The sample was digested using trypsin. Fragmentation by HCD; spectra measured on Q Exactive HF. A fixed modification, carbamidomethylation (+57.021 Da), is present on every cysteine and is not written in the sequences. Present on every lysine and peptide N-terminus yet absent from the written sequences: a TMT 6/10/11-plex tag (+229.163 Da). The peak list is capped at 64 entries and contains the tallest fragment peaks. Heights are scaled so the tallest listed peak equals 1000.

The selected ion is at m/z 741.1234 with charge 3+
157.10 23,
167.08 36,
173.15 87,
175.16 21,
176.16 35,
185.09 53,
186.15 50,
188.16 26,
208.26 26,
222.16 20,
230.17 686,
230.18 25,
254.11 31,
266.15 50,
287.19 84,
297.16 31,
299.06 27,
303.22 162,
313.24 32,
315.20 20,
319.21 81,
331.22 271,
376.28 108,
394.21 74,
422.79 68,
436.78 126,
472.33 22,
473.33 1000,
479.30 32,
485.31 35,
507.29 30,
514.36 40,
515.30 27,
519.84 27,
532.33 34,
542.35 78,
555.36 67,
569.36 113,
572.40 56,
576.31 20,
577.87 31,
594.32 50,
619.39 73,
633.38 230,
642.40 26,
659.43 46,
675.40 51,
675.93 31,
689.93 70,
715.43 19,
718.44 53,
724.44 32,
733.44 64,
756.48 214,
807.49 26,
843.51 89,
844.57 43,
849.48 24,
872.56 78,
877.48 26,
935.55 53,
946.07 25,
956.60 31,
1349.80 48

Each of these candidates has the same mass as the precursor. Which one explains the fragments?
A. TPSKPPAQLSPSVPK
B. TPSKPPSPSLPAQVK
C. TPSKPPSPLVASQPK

Answer: A (TPSKPPAQLSPSVPK).

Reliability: 99%
Ions assigned: int PS-CO 157.10, int PS-H2O 167.08, int PS 185.09, whole tag 230.17, int PPA 266.15, int PAQ 297.16, a1 303.22, b1 331.22, y1 376.28, int PPAQ 394.21, b4^2 436.78, y2 473.33, b5^2 485.31, int PPAQL 507.29, b3 515.30, int PSK 542.35, b7^2 569.36, y3 572.40, int PPAQLS 594.32, b8^2 633.38, y4-NH3 642.40, y4 659.43, y11^2 675.40, b9^2 689.93, b10-H2O^2 724.44, b10^2 733.44, y5 756.48, int PSKPPA 807.49, y6 843.51, a4 844.57, b4 872.56, y14^2 946.07, y7 956.60, y11 1349.80